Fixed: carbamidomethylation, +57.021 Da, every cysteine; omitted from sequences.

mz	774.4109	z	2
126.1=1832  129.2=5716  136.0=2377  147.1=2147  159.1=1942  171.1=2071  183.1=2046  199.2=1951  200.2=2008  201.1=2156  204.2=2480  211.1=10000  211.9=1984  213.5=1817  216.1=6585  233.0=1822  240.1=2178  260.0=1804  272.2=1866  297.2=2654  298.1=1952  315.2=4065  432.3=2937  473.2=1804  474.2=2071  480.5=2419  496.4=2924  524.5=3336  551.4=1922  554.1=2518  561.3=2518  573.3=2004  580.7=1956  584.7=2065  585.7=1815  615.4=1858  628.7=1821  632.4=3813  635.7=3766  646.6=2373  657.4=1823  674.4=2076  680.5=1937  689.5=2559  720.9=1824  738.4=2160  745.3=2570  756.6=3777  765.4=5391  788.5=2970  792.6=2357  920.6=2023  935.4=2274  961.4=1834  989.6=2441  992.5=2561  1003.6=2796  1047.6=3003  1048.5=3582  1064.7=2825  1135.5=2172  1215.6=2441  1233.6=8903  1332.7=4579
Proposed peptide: SKVTEEEIAEVVSK (confidence 0.99)
Modified residues: none
Chemical formula: C66H114N16O26
Calculated mass: 1546.8090 Da
Mass error: -1.1 ppm
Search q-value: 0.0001
Observed mass: 1546.807 Da
Fragment annotation:
126.1=1832(n/a)  129.2=5716(y1-H2O)  136.0=2377(n/a)  147.1=2147(y1)  159.1=1942(n/a)  171.1=2071(n/a)  183.1=2046(n/a)  199.2=1951(b2-NH3)  200.2=2008(n/a)  201.1=2156(n/a)  204.2=2480(n/a)  211.1=10000(n/a)  211.9=1984(n/a)  213.5=1817(n/a)  216.1=6585(b2)  233.0=1822(n/a)  240.1=2178(n/a)  260.0=1804(n/a)  272.2=1866(n/a)  297.2=2654(b3-H2O)  298.1=1952(n/a)  315.2=4065(b3)  432.3=2937(y4)  473.2=1804(n/a)  474.2=2071(n/a)  480.5=2419(n/a)  496.4=2924(n/a)  524.5=3336(n/a)  551.4=1922(n/a)  554.1=2518(n/a)  561.3=2518(y5)  573.3=2004(n/a)  580.7=1956(n/a)  584.7=2065(n/a)  585.7=1815(n/a)  615.4=1858(y6-NH3)  628.7=1821(n/a)  632.4=3813(y6)  635.7=3766(n/a)  646.6=2373(n/a)  657.4=1823(b6-NH3)  674.4=2076(b6)  680.5=1937(n/a)  689.5=2559(n/a)  720.9=1824(n/a)  738.4=2160(n/a)  745.3=2570(n/a)  756.6=3777(n/a)  765.4=5391(precursor-H2O++)  788.5=2970(n/a)  792.6=2357(n/a)  920.6=2023(n/a)  935.4=2274(n/a)  961.4=1834(n/a)  989.6=2441(n/a)  992.5=2561(n/a)  1003.6=2796(y9)  1047.6=3003(n/a)  1048.5=3582(n/a)  1064.7=2825(n/a)  1135.5=2172(n/a)  1215.6=2441(b11)  1233.6=8903(y11)  1332.7=4579(y12)

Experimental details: Protease used: trypsin. Spectra were acquired by HCD fragmentation; the instrument was Orbitrap Fusion. MS2 resolution: low (0.5 m/z tolerance).